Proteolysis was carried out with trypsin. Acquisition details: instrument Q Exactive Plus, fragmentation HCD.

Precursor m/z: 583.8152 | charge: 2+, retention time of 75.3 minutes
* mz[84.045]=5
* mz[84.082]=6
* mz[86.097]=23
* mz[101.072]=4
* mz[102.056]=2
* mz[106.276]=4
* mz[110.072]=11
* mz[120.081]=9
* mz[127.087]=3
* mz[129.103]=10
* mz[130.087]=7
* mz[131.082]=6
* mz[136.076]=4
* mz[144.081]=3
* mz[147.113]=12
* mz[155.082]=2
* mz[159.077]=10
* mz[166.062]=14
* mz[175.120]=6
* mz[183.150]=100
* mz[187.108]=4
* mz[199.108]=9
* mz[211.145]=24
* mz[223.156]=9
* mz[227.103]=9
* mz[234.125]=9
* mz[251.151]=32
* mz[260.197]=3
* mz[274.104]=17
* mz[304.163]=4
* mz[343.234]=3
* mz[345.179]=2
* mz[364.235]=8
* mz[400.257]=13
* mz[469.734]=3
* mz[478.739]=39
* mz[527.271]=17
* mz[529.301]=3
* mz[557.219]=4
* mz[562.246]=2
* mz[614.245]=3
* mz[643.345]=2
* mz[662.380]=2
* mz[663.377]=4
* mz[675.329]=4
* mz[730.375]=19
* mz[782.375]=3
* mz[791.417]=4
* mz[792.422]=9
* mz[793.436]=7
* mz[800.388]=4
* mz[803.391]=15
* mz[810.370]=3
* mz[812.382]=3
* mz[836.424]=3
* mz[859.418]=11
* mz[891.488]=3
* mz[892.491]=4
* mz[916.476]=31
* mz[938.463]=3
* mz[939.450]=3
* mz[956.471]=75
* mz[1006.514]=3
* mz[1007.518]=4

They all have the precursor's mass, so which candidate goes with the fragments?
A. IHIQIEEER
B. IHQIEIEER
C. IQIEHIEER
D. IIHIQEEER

Choose A, IHIQIEEER.

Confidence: 99%
Assignments: 251.15: b2; 916.48: y7; 86.10: imm L/I; 527.27: y8++; 803.39: y6; 110.07: imm H; 223.16: a2; 364.24: b3; 175.12: y1; 84.05: imm E-H2O; 675.33: y5; 304.16: y2; 101.07: imm Q; 102.06: imm E; 562.25: y4